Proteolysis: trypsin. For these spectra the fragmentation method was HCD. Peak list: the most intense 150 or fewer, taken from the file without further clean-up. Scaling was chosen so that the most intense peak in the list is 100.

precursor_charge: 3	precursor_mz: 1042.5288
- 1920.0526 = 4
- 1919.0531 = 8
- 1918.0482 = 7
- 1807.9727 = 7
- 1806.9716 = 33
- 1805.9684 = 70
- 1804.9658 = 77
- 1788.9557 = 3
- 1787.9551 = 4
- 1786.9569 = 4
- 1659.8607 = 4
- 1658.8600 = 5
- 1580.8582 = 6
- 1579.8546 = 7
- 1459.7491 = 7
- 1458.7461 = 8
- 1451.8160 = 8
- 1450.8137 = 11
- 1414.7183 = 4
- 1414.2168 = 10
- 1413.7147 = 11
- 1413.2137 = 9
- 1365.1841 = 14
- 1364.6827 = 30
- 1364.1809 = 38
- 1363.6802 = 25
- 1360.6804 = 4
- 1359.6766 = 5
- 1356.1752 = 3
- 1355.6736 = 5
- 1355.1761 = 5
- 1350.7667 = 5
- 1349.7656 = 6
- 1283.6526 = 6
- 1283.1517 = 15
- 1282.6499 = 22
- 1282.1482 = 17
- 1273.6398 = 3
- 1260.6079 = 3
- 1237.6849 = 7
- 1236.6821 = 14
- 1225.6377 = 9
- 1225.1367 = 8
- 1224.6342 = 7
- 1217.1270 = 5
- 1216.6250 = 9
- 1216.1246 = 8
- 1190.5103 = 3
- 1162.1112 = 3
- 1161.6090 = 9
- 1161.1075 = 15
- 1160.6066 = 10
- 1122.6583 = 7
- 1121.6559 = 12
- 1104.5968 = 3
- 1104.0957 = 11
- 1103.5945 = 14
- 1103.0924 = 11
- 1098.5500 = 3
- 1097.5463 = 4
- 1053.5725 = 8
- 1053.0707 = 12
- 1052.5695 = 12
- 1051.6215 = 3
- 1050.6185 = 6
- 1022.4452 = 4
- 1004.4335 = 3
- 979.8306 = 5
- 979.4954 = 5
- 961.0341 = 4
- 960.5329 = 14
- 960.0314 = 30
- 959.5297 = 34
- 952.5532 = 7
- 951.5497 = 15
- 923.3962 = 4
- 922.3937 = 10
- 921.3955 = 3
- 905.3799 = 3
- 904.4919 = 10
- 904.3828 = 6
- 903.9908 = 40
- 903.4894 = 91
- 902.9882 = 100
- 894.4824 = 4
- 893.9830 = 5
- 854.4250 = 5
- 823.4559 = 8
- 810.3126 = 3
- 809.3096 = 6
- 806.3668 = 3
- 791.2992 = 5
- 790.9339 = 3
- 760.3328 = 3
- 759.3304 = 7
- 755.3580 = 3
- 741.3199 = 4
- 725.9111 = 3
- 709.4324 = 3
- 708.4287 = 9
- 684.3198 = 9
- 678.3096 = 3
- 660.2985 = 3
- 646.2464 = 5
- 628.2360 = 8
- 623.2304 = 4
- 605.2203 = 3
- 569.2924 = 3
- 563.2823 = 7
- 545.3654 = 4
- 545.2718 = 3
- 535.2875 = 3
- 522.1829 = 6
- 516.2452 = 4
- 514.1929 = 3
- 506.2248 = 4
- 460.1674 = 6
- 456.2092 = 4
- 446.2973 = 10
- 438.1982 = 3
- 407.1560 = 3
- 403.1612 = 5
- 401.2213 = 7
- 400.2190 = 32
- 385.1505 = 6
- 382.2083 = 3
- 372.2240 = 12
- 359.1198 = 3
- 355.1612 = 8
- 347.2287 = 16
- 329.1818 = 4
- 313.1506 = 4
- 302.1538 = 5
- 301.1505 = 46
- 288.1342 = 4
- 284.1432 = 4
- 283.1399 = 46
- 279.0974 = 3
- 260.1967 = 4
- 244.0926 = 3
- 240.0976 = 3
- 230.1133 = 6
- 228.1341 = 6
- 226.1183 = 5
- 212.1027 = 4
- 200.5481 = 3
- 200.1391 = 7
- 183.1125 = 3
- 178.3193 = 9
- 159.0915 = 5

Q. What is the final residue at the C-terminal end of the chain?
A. Lysine, symbol K.

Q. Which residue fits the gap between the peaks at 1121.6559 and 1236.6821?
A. It works out to 115.0262, which fits aspartate (D) (residue mass 115.0269).

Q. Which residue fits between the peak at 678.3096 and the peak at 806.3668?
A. Gap of 128.0572 observed, consistent with residue mass 128.0586 for glutamine (Q).

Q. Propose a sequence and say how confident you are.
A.
1) ATQVYDQDTWLPQETLDAVKDYVVSIK, 99%

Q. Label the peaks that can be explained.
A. [(902.9882, "y16++"), (903.4894, "y16++ isotope"), (1804.9658, "y16"), (1805.9684, "y16 isotope"), (283.1399, "b3-H2O"), (301.1505, "b3"), (903.9908, "y16++ 2nd isotope"), (1364.1809, "y23++ isotope"), (959.5297, "y17++"), (1806.9716, "y16 2nd isotope"), (400.2190, "b4"), (1364.6827, "y23++ 2nd isotope"), (960.0314, "y17++ isotope"), (1363.6802, "y23++"), (1282.6499, "y22++ isotope"), (1282.1482, "y22++"), (347.2287, "y3"), (1283.1517, "y22++ 2nd isotope"), (1161.1075, "y20++ isotope"), (951.5497, "y8"), (960.5329, "y17++ 2nd isotope"), (1236.6821, "y11"), (1103.5945, "y19++ isotope"), (1365.1841, "y23++ 3rd isotope"), (1121.6559, "y10"), (1053.0707, "y18++ isotope"), (1052.5695, "y18++"), (372.2240, "a4"), (1103.0924, "y19++"), (1413.7147, "y24++ isotope"), (1450.8137, "y13"), (1104.0957, "y19++ 2nd isotope"), (446.2973, "y4"), (1160.6066, "y20++"), (1414.2168, "y24++ 2nd isotope"), (904.4919, "y16++ 3rd isotope"), (1216.6250, "y21-NH3++ isotope"), (1413.2137, "y24++"), (708.4287, "y6"), (1161.6090, "y20++ 2nd isotope"), (684.3198, "int PQETLD"), (1225.6377, "y21++ 2nd isotope"), (1216.1246, "y21-NH3++"), (1225.1367, "y21++ isotope"), (355.1612, "int PQE"), (823.4559, "y7"), (1053.5725, "y18++ 2nd isotope"), (1919.0531, "y17 isotope"), (1451.8160, "y13 isotope"), (1918.0482, "y17"), (1122.6583, "y10 isotope"), (1579.8546, "y14"), (1224.6342, "y21++"), (952.5532, "y8 isotope"), (200.1391, "int QV-CO"), (1237.6849, "y11 isotope"), (1807.9727, "y16 3rd isotope"), (563.2823, "b5"), (401.2213, "int TWL"), (1349.7656, "y12"), (1050.6185, "y9"), (1283.6526, "y22++ 3rd isotope"), (228.1341, "int QV"), (230.1133, "int TQ"), (460.1674, "int DQDT"), (385.1505, "int DTW-H2O"), (522.1829, "int YDQD"), (1580.8582, "y14 isotope"), (1217.1270, "y21-NH3++ 2nd isotope"), (159.0915, "immonium W"), (1355.1761, "y23-NH3++"), (226.1183, "int PQ"), (302.1538, "b3 isotope"), (403.1612, "int DTW"), (1355.6736, "y23-NH3++ isotope"), (893.9830, "y16-H2O++"), (1350.7667, "y12 isotope"), (516.2452, "int DTWL"), (284.1432, "b3-H2O isotope"), (288.1342, "int TW"), (1787.9551, "y16-NH3"), (456.2092, "int PQET"), (260.1967, "y2"), (506.2248, "int QVYD"), (329.1818, "int TQV"), (894.4824, "y16-H2O++ isotope"), (1920.0526, "y17 2nd isotope"), (1414.7183, "y24++ 3rd isotope"), (212.1027, "int TQ-H2O"), (961.0341, "y17++ 3rd isotope"), (1022.4452, "b9"), (545.3654, "y5"), (1786.9569, "y16-H2O"), (1051.6215, "y9 isotope"), (1004.4335, "b9-H2O"), (1162.1112, "y20++ 3rd isotope"), (1190.5103, "b10-H2O"), (569.2924, "int PQETL"), (535.2875, "a5"), (678.3096, "b6"), (725.9111, "y13++"), (921.3955, "b8"), (359.1198, "int DQD"), (244.0926, "int DQ"), (1273.6398, "y22-NH3++"), (709.4324, "y6 isotope"), (1104.5968, "y19++ 3rd isotope"), (806.3668, "b7"), (1356.1752, "y23-NH3++ 2nd isotope"), (407.1560, "int YDQ"), (545.2718, "b5-H2O"), (382.2083, "b4-H2O"), (279.0974, "int YD"), (660.2985, "b6-H2O"), (1788.9557, "y16-NH3 isotope")]

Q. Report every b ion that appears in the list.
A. b3, b4, b5, b6, b7, b8 and b9.